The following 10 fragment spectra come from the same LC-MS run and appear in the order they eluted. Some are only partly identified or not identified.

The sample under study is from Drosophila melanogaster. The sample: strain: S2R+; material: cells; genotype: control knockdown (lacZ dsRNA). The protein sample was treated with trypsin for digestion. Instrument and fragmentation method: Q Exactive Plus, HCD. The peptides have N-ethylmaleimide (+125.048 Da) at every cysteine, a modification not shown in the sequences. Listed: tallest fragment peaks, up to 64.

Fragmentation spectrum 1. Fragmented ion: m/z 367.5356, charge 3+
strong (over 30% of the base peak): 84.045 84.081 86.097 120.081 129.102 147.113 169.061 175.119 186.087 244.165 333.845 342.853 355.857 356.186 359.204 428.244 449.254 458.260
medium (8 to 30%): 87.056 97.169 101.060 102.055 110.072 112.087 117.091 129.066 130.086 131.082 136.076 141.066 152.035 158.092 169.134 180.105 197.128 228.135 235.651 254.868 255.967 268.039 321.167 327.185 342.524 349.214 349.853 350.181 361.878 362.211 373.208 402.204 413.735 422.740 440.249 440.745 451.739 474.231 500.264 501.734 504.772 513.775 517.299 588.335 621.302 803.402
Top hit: GQAELDRRR
Probability: 0.60
Could also be: nothing close
Matched peaks:
* 84.045 = immonium E-H2O
* 86.097 = immonium L/I
* 102.055 = immonium E
* 112.087 = immonium R-NH3
* 158.092 = a2
* 169.061 = b2-NH3
* 175.119 = y1
* 186.087 = b2
* 235.651 = y3-NH3++
* 244.165 = y3++
* 349.214 = y5-H2O++
* 413.735 = y6-H2O++
* 422.740 = y6++
* 449.254 = y7-H2O++
* 458.260 = y7++
* 513.775 = y8-NH3++

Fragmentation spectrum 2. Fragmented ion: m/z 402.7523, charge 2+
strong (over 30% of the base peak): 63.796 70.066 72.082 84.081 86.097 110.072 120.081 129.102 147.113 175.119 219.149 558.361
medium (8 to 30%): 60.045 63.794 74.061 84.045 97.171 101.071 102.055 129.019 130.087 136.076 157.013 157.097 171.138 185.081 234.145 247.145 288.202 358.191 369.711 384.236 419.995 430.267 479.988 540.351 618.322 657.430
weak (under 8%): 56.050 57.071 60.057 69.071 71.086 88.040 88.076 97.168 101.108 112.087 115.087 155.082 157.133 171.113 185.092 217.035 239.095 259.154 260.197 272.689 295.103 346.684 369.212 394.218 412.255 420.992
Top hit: FVKPVSK
Probability: 0.80
Could also be: nothing close
Matched peaks:
* 60.045 = immonium S
* 70.066 = immonium P
* 72.082 = immonium V
* 84.081 = immonium K-NH3
* 101.108 = immonium K
* 120.081 = immonium F
* 129.102 = y1-H2O
* 130.087 = y1-NH3
* 147.113 = y1
* 219.149 = a2
* 234.145 = y2
* 247.145 = b2
* 412.255 = y4-H2O
* 430.267 = y4
* 540.351 = y5-H2O
* 558.361 = y5
* 657.430 = y6

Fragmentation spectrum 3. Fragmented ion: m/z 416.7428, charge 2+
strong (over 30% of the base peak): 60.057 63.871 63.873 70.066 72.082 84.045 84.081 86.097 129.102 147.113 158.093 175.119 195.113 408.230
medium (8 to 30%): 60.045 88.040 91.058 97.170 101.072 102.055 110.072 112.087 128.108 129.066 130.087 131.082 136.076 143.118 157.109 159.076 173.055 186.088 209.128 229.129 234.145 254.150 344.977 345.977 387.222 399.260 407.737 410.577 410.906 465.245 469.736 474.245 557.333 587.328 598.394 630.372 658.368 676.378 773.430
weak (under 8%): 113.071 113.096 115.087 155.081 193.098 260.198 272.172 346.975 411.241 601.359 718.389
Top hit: RGPYLAR
Probability: 0.60
Could also be: nothing close
Matched peaks:
* 70.066 = immonium P
* 86.097 = immonium L/I
* 112.087 = immonium R-NH3
* 136.076 = immonium Y
* 157.109 = y1-H2O
* 158.093 = y1-NH3
* 175.119 = y1
* 229.129 = y2-NH3
* 407.737 = prec-H2O++
* 408.230 = prec-NH3++
* 474.245 = b4
* 587.328 = b5
* 630.372 = a6
* 658.368 = b6
* 676.378 = y6

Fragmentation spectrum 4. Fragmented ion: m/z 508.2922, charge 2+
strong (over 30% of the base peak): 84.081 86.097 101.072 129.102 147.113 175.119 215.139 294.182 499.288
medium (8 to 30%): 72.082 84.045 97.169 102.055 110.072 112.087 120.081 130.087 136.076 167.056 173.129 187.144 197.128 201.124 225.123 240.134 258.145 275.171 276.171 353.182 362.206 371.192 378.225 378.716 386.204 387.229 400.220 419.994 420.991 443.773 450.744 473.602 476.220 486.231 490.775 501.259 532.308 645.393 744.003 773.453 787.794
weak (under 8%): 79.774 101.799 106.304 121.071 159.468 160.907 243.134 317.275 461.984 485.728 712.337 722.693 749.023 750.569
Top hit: ELQLKEQK
Probability: 0.95
Could also be: nothing close
Molecular formula: C44H78N12O15 | Monoisotopic mass: 1014.5710 Da
Matched peaks:
* 84.045 = immonium E-H2O
* 84.081 = immonium K-NH3
* 86.097 = immonium L/I
* 101.072 = immonium Q
* 102.055 = a1
* 129.102 = y1-H2O
* 130.087 = y1-NH3
* 147.113 = y1
* 215.139 = a2
* 225.123 = b2-H2O
* 243.134 = b2
* 258.145 = y2-NH3
* 275.171 = y2
* 353.182 = b3-H2O
* 362.206 = b6-H2O++
* 371.192 = b3
* 378.225 = y6-H2O++
* 378.716 = y6-NH3++
* 386.204 = y3-H2O
* 387.229 = y6++
* 443.773 = y7++
* 499.288 = prec-H2O++
* 532.308 = y4
* 645.393 = y5
* 773.453 = y6

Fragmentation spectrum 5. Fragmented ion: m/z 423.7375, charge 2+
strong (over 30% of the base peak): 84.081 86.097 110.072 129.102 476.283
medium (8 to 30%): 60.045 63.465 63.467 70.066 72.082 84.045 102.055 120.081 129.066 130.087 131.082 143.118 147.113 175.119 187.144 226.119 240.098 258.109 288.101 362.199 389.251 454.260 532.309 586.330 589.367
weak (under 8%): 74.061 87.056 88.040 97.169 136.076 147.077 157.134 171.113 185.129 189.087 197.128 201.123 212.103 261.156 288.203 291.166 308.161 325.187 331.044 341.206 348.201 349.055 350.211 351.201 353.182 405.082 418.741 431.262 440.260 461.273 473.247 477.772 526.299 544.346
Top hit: EQISTLR
Probability: 0.80
Could also be: nothing close
Matched peaks:
* 60.045 = immonium S
* 74.061 = immonium T
* 84.045 = immonium E-H2O
* 86.097 = immonium L/I
* 102.055 = a1
* 175.119 = y1
* 240.098 = b2-H2O
* 258.109 = b2
* 288.203 = y2
* 350.211 = y6-H2O++
* 353.182 = b3-H2O
* 389.251 = y3
* 476.283 = y4
* 589.367 = y5
Looks chimeric with: RQTSLHIAVNK (3+, m/z 422.91): y1 147.113, y2 261.156, y4 431.262, b4 473.247, y5 544.346, b5 586.330

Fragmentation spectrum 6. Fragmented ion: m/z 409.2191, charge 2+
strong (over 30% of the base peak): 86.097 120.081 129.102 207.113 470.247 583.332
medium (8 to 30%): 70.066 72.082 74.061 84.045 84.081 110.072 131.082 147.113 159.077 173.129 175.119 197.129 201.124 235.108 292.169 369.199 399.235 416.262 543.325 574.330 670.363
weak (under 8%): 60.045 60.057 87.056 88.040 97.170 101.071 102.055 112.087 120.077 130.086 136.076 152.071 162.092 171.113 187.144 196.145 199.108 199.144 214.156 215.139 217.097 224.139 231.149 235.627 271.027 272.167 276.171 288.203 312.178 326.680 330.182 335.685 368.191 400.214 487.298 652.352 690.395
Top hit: FSLTGHR
Probability: 0.95
Could also be: nothing close
Molecular formula: C36H56N12O10 | Monoisotopic mass: 816.4242 Da | Protein's organism: Drosophila melanogaster
Matched peaks:
* 60.045 = immonium S
* 74.061 = immonium T
* 86.097 = immonium L/I
* 110.072 = immonium H
* 112.087 = immonium R-NH3
* 120.081 = immonium F
* 131.082 = internal TG-CO
* 159.077 = internal TG
* 173.129 = internal SL-CO
* 175.119 = y1
* 187.144 = internal LT-CO
* 197.129 = internal LT-H2O
* 201.124 = internal SL
* 207.113 = a2
* 215.139 = internal LT
* 217.097 = b2-H2O
* 235.108 = b2
* 235.627 = y4++
* 292.169 = y5++
* 312.178 = y2
* 326.680 = y6-H2O++
* 330.182 = b3-H2O
* 335.685 = y6++
* 369.199 = y3
* 400.214 = prec-H2O++
* 470.247 = y4
* 583.332 = y5
* 652.352 = y6-H2O
* 670.363 = y6

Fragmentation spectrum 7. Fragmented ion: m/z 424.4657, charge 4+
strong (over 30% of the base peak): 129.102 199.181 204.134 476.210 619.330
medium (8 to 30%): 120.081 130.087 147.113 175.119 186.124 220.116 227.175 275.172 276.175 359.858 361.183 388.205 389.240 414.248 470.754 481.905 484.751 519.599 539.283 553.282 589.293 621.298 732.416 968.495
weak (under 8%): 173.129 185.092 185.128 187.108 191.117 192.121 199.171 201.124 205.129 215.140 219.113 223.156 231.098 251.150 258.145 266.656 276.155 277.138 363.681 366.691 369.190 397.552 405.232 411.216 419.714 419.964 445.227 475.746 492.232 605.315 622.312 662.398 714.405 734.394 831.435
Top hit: no peptide assigned

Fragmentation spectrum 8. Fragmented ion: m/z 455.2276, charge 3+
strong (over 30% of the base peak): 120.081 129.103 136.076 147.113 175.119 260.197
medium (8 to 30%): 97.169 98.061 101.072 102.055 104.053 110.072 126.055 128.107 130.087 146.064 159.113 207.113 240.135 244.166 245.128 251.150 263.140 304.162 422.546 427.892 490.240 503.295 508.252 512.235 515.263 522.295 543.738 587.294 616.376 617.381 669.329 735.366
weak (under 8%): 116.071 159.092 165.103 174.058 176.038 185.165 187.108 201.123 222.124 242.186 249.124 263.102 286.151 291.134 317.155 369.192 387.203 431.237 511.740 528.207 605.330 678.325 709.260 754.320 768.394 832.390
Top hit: QKFQYM(+15.99)FDIK
Probability: 0.90
Could also be: nothing close
Molecular formula: C64H94N14O17S | Monoisotopic mass: 1362.6642 Da | Protein's organism: Drosophila melanogaster
Matched peaks:
* 101.072 = a1
* 104.053 = immonium M
* 120.081 = immonium F
* 129.103 = y1-H2O
* 130.087 = y1-NH3
* 136.076 = immonium Y
* 147.113 = y1
* 240.135 = b2-NH3
* 242.186 = y2-H2O
* 260.197 = y2
* 387.203 = b3-NH3
* 515.263 = b4-NH3
* 522.295 = y4
* 543.738 = b8-H2O++
* 605.330 = y5-CH4SO
* 669.329 = y5
* 678.325 = b5-NH3
* 768.394 = y6-CH4SO
* 832.390 = y6

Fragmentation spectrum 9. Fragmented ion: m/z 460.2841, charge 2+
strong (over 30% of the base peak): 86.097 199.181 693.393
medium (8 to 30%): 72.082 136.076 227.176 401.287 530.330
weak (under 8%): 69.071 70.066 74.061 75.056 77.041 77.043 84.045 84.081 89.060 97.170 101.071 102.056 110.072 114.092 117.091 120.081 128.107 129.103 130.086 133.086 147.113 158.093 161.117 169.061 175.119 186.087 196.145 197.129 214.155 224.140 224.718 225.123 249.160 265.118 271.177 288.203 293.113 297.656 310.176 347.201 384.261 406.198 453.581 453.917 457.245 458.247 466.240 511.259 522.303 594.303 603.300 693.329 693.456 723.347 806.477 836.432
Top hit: LIYEILR
Probability: 0.95
Could also be: nothing close
Molecular formula: C44H74N10O11 | Monoisotopic mass: 918.5539 Da | Protein's organism: Drosophila melanogaster
Matched peaks:
* 84.045 = immonium E-H2O
* 86.097 = immonium L/I
* 102.056 = immonium E
* 136.076 = immonium Y
* 158.093 = y1-NH3
* 175.119 = y1
* 199.181 = a2
* 227.176 = b2
* 265.118 = internal YE-CO
* 271.177 = y2-NH3
* 288.203 = y2
* 293.113 = internal YE
* 347.201 = y5++
* 384.261 = y3-NH3
* 401.287 = y3
* 406.198 = internal IYE
* 530.330 = y4
* 693.393 = y5
* 806.477 = y6
Looks chimeric with: QLIGQLEHFYK (3+, m/z 459.25): y1 147.113, y2 310.176, y3 457.245, y4 594.303, y5 723.347, y6 836.432

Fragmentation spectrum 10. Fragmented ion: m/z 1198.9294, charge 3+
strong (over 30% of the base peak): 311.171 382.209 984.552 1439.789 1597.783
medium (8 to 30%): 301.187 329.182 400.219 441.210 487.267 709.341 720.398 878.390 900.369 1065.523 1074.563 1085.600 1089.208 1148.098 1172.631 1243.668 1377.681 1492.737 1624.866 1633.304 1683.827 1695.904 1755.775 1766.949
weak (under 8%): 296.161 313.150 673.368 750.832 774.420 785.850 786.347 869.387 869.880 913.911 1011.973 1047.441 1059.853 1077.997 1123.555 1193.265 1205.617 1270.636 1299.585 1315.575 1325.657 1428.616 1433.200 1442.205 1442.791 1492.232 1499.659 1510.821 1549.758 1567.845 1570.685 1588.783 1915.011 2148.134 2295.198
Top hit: no peptide assigned